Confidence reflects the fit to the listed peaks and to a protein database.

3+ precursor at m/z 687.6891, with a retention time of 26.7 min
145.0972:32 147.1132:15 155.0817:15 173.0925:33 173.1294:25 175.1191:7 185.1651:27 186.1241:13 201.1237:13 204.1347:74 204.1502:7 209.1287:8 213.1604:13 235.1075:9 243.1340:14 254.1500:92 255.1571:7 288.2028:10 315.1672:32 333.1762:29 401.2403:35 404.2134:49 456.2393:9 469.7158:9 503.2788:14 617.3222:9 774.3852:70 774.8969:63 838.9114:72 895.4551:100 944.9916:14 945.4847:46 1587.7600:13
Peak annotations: 145.0972 is a2 | 147.1132 is y1 | 155.0817 is b2-H2O | 173.0925 is b2 | 173.1294 is int TV-CO | 185.1651 is int VL-CO | 186.1241 is y2-H2O | 201.1237 is int TV | 204.1347 is y2 | 213.1604 is int VL | 243.1340 is int LE | 254.1500 is b3-H2O | 315.1672 is y3-H2O | 333.1762 is y3 | 404.2134 is y4 | 503.2788 is y5 | 617.3222 is y6 | 774.3852 is y15++ | 838.9114 is y16++ | 895.4551 is y17++ | 944.9916 is y18++
Sequence: ATVLESEGTRESAINVAEGK - almost certain
Modifications: none | Calculated mass: 2060.0386 Da | Intensity explained: 77% | Cleavages seen: 10 of 19 | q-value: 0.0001 | Order taken from the database: A1-T2, S6-I14

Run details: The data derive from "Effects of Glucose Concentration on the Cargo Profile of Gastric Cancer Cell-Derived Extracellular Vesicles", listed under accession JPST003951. Sample source (organism): Mus musculus. Sample details: strain: GAN-KP gastric cancer cells; material: extracellular vesicles from conditioned medium. The digestion used trypsin. The instrument in this experiment was Q Exactive.